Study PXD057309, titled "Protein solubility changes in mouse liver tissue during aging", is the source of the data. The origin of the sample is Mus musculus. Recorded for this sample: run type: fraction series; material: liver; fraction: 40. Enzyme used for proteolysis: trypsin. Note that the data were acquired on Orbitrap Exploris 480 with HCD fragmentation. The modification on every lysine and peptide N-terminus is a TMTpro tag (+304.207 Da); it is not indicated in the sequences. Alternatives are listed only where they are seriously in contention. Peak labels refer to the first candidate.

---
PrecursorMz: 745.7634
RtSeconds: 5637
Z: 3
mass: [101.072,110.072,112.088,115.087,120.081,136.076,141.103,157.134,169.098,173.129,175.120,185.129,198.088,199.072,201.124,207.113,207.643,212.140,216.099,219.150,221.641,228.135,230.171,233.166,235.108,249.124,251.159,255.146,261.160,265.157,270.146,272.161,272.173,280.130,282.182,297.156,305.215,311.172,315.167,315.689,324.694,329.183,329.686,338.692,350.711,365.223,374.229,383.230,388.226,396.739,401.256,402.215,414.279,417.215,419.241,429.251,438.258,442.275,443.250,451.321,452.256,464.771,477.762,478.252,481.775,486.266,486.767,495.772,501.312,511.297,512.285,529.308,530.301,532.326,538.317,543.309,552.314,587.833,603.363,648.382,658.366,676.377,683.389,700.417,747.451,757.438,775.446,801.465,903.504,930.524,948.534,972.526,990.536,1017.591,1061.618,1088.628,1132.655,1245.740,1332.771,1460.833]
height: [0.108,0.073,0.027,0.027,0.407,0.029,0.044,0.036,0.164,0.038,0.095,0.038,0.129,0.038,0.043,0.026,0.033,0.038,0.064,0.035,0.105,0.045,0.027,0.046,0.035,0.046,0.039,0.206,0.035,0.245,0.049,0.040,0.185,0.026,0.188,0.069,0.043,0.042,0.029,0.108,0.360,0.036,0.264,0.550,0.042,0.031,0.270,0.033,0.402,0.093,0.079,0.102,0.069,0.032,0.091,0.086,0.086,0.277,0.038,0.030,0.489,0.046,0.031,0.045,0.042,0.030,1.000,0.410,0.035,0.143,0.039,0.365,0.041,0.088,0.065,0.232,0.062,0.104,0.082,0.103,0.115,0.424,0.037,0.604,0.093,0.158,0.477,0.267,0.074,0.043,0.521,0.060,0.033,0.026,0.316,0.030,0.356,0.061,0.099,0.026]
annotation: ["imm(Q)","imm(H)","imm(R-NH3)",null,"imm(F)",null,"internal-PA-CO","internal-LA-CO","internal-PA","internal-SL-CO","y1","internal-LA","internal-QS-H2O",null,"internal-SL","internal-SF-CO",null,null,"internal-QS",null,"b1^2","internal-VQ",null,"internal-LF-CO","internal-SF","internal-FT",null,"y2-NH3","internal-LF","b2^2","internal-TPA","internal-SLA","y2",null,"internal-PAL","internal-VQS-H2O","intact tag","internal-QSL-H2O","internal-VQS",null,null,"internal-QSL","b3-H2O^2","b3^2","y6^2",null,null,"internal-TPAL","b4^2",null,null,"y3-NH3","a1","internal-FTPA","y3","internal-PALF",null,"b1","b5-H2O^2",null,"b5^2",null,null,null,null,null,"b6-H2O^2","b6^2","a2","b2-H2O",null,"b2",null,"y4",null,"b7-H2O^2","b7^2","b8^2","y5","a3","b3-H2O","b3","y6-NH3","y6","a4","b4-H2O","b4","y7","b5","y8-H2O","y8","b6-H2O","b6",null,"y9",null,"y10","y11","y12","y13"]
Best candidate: HSFVQSLALFTPALFPR
Estimated probability: 99%
Also possible: none close
Chemical formula: C101[13C]7H164N24[15N]2O25 | Calculated monoisotopic mass: 2234.2536 Da | Precursor mass error: +6.6 ppm | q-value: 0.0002 | Neutral mass: 2234.268 Da | Residues whose order the peaks leave open: none